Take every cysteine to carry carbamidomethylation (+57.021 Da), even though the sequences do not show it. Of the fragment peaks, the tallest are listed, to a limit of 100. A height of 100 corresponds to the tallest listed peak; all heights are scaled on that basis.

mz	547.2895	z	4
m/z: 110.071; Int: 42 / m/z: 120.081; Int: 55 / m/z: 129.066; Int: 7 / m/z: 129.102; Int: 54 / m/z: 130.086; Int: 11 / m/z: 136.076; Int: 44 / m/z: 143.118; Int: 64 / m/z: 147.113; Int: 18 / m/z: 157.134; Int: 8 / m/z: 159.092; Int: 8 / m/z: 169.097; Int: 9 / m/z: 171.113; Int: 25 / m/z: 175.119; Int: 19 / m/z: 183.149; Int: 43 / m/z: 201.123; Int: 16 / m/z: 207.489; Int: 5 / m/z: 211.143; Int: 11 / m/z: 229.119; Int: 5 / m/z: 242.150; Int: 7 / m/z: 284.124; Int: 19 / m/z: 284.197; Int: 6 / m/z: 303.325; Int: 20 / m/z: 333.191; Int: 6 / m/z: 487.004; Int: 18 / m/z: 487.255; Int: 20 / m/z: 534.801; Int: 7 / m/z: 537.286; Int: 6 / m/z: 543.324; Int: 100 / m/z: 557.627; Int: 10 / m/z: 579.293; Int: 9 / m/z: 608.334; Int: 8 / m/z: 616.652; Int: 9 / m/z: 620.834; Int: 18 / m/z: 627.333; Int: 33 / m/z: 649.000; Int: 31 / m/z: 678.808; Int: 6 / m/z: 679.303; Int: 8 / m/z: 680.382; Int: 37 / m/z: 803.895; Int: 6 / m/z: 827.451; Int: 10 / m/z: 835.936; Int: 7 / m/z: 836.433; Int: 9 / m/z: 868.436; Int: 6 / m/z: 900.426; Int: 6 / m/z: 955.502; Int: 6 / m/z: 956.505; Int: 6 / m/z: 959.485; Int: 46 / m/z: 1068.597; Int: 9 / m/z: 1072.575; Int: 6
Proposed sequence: AGLPLKDM(ox)EFLQFHPTGLR (firm, 99%)
Mods: oxidation on M8
Molecular formula: C100H156N26O27S
Monoisotopic mass: 2185.1354 Da
Precursor mass error: -3.0 ppm
Explained intensity: 42%
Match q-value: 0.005
Protein: succinate dehydrogenase (NAMH_1126, B9LA64)
Residues: 220-238
Order taken from the database: A1-G2, L5-K6, D7-E9, P15-L18
Ion assignments: 110.071 -> imm. H | 120.081 -> imm. F | 129.066 -> b2 | 175.119 -> y1 | 242.150 -> b3 | 487.004 -> y16⁴⁺ | 487.255 -> y16⁴⁺ M+1 | 534.801 -> y9²⁺ | 543.324 -> y5 | 608.334 -> y10²⁺ | 616.652 -> y15³⁺ | 649.000 -> y16³⁺ | 680.382 -> y6 | 803.895 -> y13²⁺ | 827.451 -> y7 | 955.502 -> y8 | 956.505 -> y8 M+1 | 1068.597 -> y9

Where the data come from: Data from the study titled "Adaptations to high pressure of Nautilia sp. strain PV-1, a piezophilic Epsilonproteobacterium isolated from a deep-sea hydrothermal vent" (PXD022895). The sample comes from Nautilia sp. PV-1. Recorded for this sample: strain: PV-1; material: cells; genome: NZ_CP026530. Peptides were generated by digestion with trypsin. Instrument | Q Exactive HF.